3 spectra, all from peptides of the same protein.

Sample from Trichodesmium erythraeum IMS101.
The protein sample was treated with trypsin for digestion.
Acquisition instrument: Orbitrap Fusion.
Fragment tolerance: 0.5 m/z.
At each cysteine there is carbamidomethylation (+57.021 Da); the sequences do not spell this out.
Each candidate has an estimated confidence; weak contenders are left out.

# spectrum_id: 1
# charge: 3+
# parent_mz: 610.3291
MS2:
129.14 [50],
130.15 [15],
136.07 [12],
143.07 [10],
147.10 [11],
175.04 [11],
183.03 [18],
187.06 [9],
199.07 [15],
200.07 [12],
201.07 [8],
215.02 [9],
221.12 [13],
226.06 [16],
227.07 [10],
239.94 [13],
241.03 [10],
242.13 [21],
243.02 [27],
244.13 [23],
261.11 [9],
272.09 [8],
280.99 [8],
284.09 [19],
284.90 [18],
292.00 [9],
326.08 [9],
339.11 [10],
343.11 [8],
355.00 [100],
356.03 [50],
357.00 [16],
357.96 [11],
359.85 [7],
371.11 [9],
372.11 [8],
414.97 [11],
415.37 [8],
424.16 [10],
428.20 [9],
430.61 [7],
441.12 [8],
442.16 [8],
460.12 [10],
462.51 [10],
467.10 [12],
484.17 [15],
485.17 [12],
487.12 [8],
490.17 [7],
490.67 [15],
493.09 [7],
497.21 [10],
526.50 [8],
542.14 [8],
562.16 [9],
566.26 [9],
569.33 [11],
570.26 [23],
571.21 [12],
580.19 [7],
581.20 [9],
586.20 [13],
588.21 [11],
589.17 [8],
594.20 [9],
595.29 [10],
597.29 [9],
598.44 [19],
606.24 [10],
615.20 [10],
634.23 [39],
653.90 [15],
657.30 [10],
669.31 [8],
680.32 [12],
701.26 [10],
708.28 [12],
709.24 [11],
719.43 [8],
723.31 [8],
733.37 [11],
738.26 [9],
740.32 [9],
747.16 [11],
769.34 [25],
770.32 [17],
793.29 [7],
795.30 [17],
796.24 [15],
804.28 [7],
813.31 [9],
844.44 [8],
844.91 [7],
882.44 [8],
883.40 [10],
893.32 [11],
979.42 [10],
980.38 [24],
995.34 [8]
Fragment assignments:
ion	m/z
y(1)-18	129.14
y(1)	147.10
y(2)-18	226.06
b(2)	242.13
y(2)	244.13
y(3)	343.11
b(3)	355.00
b(4)	484.17
y(4)	490.17
a(5)	569.33
b(5)-17	580.19
b(5)	597.29
b(10)^2	598.44
y(6)	634.23
y(7)	733.37
b(14)^2	793.29
Proposed sequence: LQLELLEEQVGSM[Oxidation]VPK
Confidence: confident, 99%

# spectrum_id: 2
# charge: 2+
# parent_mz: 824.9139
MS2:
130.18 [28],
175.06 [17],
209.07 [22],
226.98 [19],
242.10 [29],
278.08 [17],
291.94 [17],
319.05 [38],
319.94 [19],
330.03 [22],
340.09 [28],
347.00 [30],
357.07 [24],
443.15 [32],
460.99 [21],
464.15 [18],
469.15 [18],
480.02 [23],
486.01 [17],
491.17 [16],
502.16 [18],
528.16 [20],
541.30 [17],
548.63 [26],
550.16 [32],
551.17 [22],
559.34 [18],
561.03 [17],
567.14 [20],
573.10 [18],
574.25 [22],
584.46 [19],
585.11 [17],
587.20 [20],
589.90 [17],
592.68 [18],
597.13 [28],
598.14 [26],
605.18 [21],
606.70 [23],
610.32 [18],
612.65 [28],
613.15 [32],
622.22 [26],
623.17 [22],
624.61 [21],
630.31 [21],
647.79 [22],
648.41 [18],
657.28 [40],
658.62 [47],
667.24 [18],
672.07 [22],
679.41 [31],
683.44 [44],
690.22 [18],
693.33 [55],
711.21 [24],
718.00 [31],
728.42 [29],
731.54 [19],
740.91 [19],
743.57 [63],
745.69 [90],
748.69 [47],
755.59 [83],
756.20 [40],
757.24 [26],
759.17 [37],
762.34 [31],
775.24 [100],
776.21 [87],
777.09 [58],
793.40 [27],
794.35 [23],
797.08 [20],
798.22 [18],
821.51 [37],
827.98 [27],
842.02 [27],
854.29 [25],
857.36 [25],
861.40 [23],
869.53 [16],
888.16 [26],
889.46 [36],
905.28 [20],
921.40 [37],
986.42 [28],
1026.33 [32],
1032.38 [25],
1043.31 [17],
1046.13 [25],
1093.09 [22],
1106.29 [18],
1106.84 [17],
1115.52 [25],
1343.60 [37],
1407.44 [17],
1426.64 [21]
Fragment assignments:
ion	m/z
y(1)	175.06
b(2)	242.10
b(3)-17	340.09
b(3)	357.07
b(6)-17	711.21
b(6)	728.42
y(7)	793.40
y(8)	921.40
b(9)	1026.33
Proposed sequence: LQDLEEQVATM[Oxidation]VTR
Confidence: probable, 95%

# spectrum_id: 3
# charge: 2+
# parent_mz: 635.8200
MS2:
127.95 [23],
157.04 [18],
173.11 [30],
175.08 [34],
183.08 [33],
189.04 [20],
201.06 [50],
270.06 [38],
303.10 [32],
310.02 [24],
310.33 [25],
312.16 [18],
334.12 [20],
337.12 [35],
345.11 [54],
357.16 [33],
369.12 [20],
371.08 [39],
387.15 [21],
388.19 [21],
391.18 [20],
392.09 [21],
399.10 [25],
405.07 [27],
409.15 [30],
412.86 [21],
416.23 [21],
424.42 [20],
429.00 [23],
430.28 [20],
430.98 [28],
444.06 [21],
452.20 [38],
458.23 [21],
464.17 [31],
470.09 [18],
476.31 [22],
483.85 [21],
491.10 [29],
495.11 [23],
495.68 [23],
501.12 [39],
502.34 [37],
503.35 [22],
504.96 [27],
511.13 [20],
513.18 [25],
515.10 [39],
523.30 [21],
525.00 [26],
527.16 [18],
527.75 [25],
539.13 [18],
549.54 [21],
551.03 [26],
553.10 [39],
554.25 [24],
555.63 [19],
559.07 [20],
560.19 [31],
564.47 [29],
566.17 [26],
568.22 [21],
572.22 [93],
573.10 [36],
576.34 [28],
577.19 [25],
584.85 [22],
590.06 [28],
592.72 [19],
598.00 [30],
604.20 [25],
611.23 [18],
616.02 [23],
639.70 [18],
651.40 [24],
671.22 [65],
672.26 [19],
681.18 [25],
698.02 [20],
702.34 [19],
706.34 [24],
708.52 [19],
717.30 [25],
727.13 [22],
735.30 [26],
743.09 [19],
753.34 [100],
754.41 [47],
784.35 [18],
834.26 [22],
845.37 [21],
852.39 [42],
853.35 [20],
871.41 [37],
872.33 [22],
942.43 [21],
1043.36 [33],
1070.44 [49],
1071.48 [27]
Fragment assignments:
ion	m/z
a(2)	173.11
b(2)-18	183.08
b(2)	201.06
b(3)-18	270.06
y(2)	310.02
a(4) or y(3)-18	391.18
y(3)	409.15
y(6)	753.34
y(6)+i	754.41
b(8)-17	845.37
y(7)	852.39
y(7)+i	853.35
y(9)	1070.44
y(9)+i	1071.48
Proposed sequence: VTSMVSQEVYK
Confidence: probable, 95%

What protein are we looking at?
CopG-like DNA-binding (Tery_4108, Q10XA8).

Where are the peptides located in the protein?
LQLELLEEQVGSMVPK (192-207), VTSMVSQEVYK (351-361), LQDLEEQVATMVTR (434-447).

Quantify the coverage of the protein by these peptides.
Coverage 7% (41/547 residues).